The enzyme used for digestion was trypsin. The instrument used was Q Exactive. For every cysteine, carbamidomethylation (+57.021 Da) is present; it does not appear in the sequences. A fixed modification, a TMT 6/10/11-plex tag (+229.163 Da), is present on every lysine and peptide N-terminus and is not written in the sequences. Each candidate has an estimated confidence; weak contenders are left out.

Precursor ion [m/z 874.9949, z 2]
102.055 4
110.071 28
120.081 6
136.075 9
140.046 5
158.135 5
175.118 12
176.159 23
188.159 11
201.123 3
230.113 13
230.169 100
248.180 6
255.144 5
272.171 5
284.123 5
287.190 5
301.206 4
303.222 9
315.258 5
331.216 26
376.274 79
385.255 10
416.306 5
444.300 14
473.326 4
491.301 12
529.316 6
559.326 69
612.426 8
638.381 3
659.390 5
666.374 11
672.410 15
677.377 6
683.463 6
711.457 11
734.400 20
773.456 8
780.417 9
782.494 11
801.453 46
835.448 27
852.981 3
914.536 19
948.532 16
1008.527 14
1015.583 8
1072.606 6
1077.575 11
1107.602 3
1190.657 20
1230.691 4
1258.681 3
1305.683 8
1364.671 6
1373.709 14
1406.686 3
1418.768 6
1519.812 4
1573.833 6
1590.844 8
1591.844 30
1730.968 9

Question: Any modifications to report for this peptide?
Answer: Negative.

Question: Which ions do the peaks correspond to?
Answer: 102.055: Imm-E; 230.169: whole tag; 303.222: a1; 331.216: b1; 376.274: y1; 416.306: a2; 444.300: b2; 491.301: y2; 559.326: b3; 672.410: b4; 677.377: y3; 734.400: y4; 773.456: a5; 801.453: b5; 835.448: y5; 914.536: b6; 948.532: y6; 1015.583: b7; 1072.606: b8; 1077.575: y7; 1190.657: y8; 1230.691: a9; 1258.681: b9; 1305.683: y9; 1373.709: b10; 1418.768: y10

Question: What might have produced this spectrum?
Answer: TLDLEITGWDK
Estimated confidence: very strong

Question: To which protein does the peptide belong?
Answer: Dystroglycan (NEMVEDRAFT_v1g237734, A7REW4), residues 86 to 96 (other genes whose proteins hold it: 1).

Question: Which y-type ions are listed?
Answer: y1, y2, y3, y4, y5, y6, y7, y8, y9 and y10.